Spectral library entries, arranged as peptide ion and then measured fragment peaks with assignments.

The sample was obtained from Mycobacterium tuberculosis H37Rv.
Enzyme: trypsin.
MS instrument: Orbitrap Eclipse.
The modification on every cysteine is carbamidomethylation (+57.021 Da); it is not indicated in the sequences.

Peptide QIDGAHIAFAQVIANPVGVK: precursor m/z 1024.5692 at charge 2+
110.07	14	imm. H
114.39	23	?
136.08	21	?
181.65	17	?
187.07	15	?
246.13	16	?
254.15	18	?
258.11	26	?
274.12	24	?
279.10	27	?
286.14	15	?
302.10	23	?
303.20	37	y3
325.22	19	?
331.14	17	?
350.14	19	?
353.22	33	?
357.18	15	b3
373.14	61	?
387.21	19	?
446.27	16	?
447.15	16	?
465.16	54	?
472.20	44	?
491.18	19	?
499.33	90	y5
508.20	20	?
517.31	17	?
536.20	55	?
577.28	25	?
590.25	15	?
604.28	27	?
605.27	49	b6-NH3
607.28	20	?
613.37	23	y6
622.30	34	b6
626.33	18	b12++
635.27	32	?
647.27	17	?
684.40	29	y7
718.34	35	?
735.38	28	b7
774.45	21	?
789.39	21	b8-NH3
795.30	26	?
797.49	20	y8
809.31	16	?
908.39	24	?
932.52	34	?
936.46	18	b9-NH3
1011.55	23	?
1012.54	21	?
1015.56	16	precursor-H2O++
1016.06	46	precursor-NH3++
1016.56	67	precursor-NH3++ iso1
1029.57	999	?
1095.65	23	y11
1142.65	278	?
1242.72	22	y12
1255.74	132	?
1313.76	54	y13
1415.77	233	?
1426.86	14	y14
1514.84	37	?
Certainty: 0.99

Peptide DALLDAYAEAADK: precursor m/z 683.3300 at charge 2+
133.06	869	?
136.08	336	imm. Y
159.08	337	a2
175.12	368	?
187.07	516	b2
197.13	386	?
199.18	200	?
201.12	196	?
215.14	634	?
225.12	229	?
226.12	136	?
229.10	144	?
231.10	163	?
233.13	225	?
261.12	228	?
262.14	156	y2
300.16	626	b3
333.18	169	y3
341.02	216	?
342.19	159	?
355.07	341	?
359.03	262	?
393.17	163	?
404.21	261	y4
424.19	160	?
425.26	140	?
429.09	398	?
441.20	185	?
530.31	414	?
531.31	480	?
533.26	172	y5
553.24	135	?
601.84	205	?
604.30	243	y6
629.37	294	?
630.38	391	?
661.35	192	?
662.36	240	?
760.42	368	?
761.42	369	?
767.36	353	y7
776.44	416	?
777.45	776	?
821.41	172	?
838.40	350	y8
859.49	311	?
860.49	485	?
861.50	502	?
880.39	144	?
906.48	384	?
907.49	485	?
908.51	199	?
920.49	148	?
935.50	190	?
953.42	999	y9
972.57	151	?
973.57	236	?
974.58	342	?
1007.54	281	?
1008.54	384	?
1066.51	595	y10
1105.60	387	?
1122.56	367	?
1123.57	980	?
Certainty: 0.99

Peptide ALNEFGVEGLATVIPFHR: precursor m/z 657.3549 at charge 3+
120.08	61	imm. F
129.10	45	?
157.13	327	a2
173.13	28	internal TV-CO
175.12	94	y1
181.66	63	?
185.13	114	b2
201.12	38	internal TV
216.10	52	internal NE-CO
226.08	84	internal NE-H2O
228.13	30	internal LN
244.09	153	internal NE
254.15	34	?
278.65	85	y4++
298.14	22	?
299.17	80	b3
300.15	32	?
304.17	24	internal FGV
312.18	27	y2
316.15	28	?
325.19	23	?
335.20	28	y5++
374.14	26	?
391.16	52	internal NEF
400.22	28	a4
428.21	45	b4
433.21	30	internal EFGV
448.18	41	internal NEFG
454.23	24	?
456.25	24	?
459.24	55	?
517.27	27	?
519.25	30	?
539.28	47	y4-NH3
553.30	29	?
555.83	28	y10++
556.30	999	y4
575.30	28	?
621.36	25	?
630.36	23	?
639.42	28	?
669.38	371	y5
698.39	34	y13++
709.39	30	?
715.35	23	?
763.92	23	?
768.45	212	y6
771.92	39	y14++
772.43	44	y14++ iso1
829.38	29	?
869.50	351	y7
893.48	37	y16++
900.41	36	b9-NH3
917.44	42	b9
922.52	34	y8-H2O
923.51	29	y8-NH3
940.54	354	y8
1000.49	27	?
1013.50	30	b10-NH3
1031.51	26	?
1053.61	47	y9
1110.64	153	y10
1221.67	23	y11-H2O
1239.68	129	y11
Certainty: 0.99

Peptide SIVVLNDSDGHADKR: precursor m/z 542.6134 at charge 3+
110.07	386	imm. H
120.08	248	?
129.10	243	?
136.08	211	?
157.13	113	?
159.63	95	?
166.09	203	?
171.15	181	?
173.13	999	a2
173.38	108	?
175.12	357	y1
181.66	292	?
201.10	126	?
201.12	312	b2
229.12	141	?
244.17	173	?
254.17	127	?
296.18	657	?
299.16	126	?
303.22	421	y2
385.21	136	?
443.22	274	y8++
444.03	143	?
490.57	145	?
514.29	505	?
517.20	129	?
524.28	316	?
531.27	323	?
614.29	474	y11++
644.33	116	?
663.82	205	y12++
678.33	152	?
683.35	160	y6
713.35	320	y13++
798.38	172	y7
1114.49	234	y10
1528.47	133	?
Certainty: 0.99